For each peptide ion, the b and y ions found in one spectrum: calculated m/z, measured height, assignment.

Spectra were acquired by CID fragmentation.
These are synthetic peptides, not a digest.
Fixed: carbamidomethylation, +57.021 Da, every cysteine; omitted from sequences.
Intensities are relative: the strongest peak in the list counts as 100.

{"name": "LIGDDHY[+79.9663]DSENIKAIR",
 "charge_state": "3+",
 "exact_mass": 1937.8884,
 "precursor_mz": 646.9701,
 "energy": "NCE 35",
 "mz_array": [227.175, 244.171, 284.197, 288.203, 300.713, 357.735, 359.240, 399.224, 465.772, 487.335, 514.251, 523.285, 548.703, 600.419, 613.224, 670.246, 713.330, 714.462, 726.788, 770.843, 826.354, 828.357, 843.505, 856.867, 882.896, 913.409, 930.537, 1009.366, 1045.564, 1096.398, 1225.441, 1339.484],
 "intensity_array": [5.8, 1.4, 1.4, 2.9, 2.9, 10.1, 13.0, 4.3, 40.6, 29.0, 26.1, 2.9, 1.4, 7.2, 4.3, 4.3, 34.8, 8.7, 1.4, 21.7, 4.3, 8.7, 1.4, 100.0, 2.9, 7.2, 5.8, 8.7, 1.4, 1.4, 2.9, 1.4],
 "assignment": ["b2", "y4++", "b3", "y2", "y5++", "y6++", "y3", "b4", "y8++", "y4", "b5", "y9++", "b9++", "y5", "b10++", "b11++", "y11++", "y6", "b12++", "y12++", "b14++", "y13++", "y7", "y14++", "b15++", "y15++", "y8", "b8", "y9", "b9", "b10", "b11"]}

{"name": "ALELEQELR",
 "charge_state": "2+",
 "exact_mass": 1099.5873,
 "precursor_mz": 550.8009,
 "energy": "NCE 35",
 "mz_array": [175.119, 185.128, 288.203, 314.171, 337.677, 394.219, 417.246, 427.255, 458.740, 515.282, 545.304, 556.298, 674.347, 684.356, 787.431, 813.399, 916.473, 926.483],
 "intensity_array": [15.0, 33.0, 34.0, 39.0, 2.0, 1.0, 34.0, 29.0, 51.0, 12.0, 36.0, 5.0, 97.0, 15.0, 100.0, 19.0, 96.0, 27.0],
 "assignment": ["y1", "b2", "y2", "b3", "y5++", "y6++", "y3", "b4", "y7++", "y8++", "y4", "b5", "y5", "b6", "y6", "b7", "y7", "b8"]}

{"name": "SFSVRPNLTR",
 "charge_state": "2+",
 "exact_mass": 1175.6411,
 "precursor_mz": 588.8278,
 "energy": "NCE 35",
 "mz_array": [175.119, 235.108, 276.167, 300.677, 322.140, 378.727, 389.251, 421.208, 428.262, 451.248, 471.778, 501.772, 503.294, 545.312, 577.309, 600.346, 674.362, 756.448, 788.405, 901.489, 1002.537],
 "intensity_array": [21.1, 12.3, 29.8, 1.8, 10.5, 3.5, 8.8, 3.5, 10.5, 5.3, 10.5, 10.5, 8.8, 10.5, 49.1, 100.0, 1.8, 19.3, 8.8, 22.8, 52.6],
 "assignment": ["y1", "b2", "y2", "y5++", "b3", "y6++", "y3", "b4", "y7++", "b8++", "y8++", "b9++", "y4", "y9++", "b5", "y5", "b6", "y6", "b7", "b8", "b9"]}